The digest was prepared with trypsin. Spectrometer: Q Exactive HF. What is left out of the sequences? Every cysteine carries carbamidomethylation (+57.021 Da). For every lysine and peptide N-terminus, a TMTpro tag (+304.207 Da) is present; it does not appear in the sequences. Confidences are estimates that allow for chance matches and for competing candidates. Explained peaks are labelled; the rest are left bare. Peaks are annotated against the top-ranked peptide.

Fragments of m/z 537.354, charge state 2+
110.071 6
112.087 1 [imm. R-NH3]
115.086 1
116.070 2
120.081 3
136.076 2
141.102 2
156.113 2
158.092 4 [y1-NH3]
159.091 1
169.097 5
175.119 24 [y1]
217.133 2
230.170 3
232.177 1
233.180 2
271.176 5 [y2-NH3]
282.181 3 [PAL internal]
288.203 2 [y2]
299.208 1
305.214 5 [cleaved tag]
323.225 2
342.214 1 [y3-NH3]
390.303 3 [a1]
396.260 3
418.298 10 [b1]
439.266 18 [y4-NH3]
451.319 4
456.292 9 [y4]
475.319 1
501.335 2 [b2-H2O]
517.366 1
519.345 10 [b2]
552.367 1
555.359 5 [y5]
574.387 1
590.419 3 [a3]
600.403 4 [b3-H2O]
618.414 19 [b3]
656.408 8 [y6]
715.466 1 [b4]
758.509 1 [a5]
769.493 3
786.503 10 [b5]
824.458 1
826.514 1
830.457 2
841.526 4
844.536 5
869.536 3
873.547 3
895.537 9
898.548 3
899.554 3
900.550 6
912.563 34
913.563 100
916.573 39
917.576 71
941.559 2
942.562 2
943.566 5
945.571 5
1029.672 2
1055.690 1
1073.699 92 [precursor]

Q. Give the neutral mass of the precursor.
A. 1072.693 Da = 2 × (m/z − 1.00728).

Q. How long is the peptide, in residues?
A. The peptide is 7 residues long.

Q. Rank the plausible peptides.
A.
1) LTVPALR, probability 99%

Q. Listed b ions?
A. b1, b2, b3, b4 and b5.

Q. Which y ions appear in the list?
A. y1, y2, y4, y5 and y6.

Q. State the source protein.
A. X-ray repair cross-complementing protein 6 (G22p1, Q8VIB1), residues 574 to 580 (shared; other genes: 1).

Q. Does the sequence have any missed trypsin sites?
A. None.